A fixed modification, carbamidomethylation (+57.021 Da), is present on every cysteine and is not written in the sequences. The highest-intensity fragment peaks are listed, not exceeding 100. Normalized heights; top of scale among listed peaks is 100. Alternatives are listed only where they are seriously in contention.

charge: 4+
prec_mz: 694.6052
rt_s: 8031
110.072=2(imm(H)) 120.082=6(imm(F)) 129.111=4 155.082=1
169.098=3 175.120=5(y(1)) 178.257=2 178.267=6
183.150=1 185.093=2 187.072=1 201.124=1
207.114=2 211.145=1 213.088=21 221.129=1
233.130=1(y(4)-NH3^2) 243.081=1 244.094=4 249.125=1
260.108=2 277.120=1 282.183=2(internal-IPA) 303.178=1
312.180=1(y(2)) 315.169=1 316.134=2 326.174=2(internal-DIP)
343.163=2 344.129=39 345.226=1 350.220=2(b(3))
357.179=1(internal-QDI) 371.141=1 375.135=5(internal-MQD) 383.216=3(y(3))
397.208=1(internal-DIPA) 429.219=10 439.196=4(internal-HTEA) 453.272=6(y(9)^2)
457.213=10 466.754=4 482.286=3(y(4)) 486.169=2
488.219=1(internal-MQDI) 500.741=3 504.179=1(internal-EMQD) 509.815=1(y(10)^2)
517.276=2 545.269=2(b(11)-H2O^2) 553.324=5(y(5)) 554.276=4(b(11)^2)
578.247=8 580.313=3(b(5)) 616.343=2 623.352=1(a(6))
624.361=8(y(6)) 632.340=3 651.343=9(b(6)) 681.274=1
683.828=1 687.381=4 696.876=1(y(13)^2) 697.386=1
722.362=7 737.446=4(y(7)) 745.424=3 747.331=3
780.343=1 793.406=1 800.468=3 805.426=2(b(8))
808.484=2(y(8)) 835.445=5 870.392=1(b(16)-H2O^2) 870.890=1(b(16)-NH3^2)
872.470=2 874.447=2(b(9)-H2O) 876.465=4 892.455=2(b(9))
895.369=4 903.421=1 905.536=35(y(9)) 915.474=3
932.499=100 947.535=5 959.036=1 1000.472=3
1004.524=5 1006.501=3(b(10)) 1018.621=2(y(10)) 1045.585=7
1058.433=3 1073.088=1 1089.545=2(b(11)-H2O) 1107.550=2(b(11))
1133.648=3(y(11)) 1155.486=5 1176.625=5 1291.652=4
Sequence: IVHTEAPGSNTFEMQDIPAIAAVAHR (99%)
Modified residues: none | Mass error: +3.8 ppm | Matched intensity: 30% | Backbone bonds with an ion: 19 of 25 | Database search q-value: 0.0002 | Protein match: Cystathionine beta-lyase protein (metC, Q2K901) | Residues: 152-177 | Organism: Rhizobium etli | Precursor neutral mass: 2774.392 Da | Order not fixed by the main ion series: I1-H3, T4-E5, P7-G8, F12-E13, M14-Q15

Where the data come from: Sampled organism(s): Rhizobium etli CFN 42. Sample details: strain: CFN42; material: bacteroids from root nodules; setting: symbiosis with Phaseolus vulgaris; time: 18 days post-inoculation. Proteins were digested with trypsin. Setup: LTQ, HCD.